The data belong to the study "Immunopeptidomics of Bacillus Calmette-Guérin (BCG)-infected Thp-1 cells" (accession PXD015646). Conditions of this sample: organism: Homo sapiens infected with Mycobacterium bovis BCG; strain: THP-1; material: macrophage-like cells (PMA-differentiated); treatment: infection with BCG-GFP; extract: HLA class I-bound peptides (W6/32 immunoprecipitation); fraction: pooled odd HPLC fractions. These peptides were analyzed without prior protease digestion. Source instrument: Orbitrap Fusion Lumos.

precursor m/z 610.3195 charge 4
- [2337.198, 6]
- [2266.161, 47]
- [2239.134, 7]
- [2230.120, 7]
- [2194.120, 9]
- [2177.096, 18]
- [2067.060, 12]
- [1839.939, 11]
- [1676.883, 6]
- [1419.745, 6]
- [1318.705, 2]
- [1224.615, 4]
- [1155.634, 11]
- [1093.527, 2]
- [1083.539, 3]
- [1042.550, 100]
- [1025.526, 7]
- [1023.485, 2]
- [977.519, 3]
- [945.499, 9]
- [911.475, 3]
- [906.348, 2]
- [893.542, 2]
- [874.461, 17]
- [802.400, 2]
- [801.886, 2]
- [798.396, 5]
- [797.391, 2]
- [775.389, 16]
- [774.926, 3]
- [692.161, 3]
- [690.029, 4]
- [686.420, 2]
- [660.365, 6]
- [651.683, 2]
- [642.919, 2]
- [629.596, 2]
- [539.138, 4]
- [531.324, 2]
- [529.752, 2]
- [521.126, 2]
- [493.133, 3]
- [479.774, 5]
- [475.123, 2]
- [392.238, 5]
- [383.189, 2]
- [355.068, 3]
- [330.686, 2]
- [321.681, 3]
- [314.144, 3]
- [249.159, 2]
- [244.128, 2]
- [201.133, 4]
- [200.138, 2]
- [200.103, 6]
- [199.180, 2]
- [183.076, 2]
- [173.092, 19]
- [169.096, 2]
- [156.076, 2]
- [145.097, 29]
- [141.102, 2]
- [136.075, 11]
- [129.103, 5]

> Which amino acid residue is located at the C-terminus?
D = aspartate.

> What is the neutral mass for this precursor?
Take the m/z, subtract 1.00728, multiply what remains by 4, and you get 2437.249 Da.

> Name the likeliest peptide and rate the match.
TAAQNLYEKTYLPAVDEKLRD
ID confidence: confident, 99%

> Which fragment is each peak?
1042.550 y9+; 2266.161 y19+; 145.097 a2+; 173.092 b2+; 2177.096 y18-H2O+; 874.461 y7+; 775.389 y6+; 2067.060 y17+; 136.075 immonium Y; 1155.634 y10+; 1839.939 y15+; 945.499 y8+; 1025.526 y9-NH3+; 2337.198 y20+; 660.365 y5+; 1676.883 y14+; 1419.745 y12+; 200.103 internal AQ; 314.144 internal AQN; 321.681 y5-H2O++; 911.475 y15-H2O++; 169.096 internal PA; 651.683 y16+++; 531.324 y4+; 1318.705 y11+; 383.189 internal PAVD; 244.128 b3+; 141.102 internal PA-CO; 330.686 y5++

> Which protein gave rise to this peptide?
Apolipoprotein C-II (APOC2, P02655, Homo sapiens), residues 53 to 73.

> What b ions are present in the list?
b2 and b3.

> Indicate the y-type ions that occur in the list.
y4, y5, y6, y7, y8, y9, y10, y11, y12, y14, y15, y16, y17, y19 and y20.

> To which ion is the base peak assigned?
m/z 1042.550: y9+, the last 9 residues (PAVDEKLRD), charge 1+.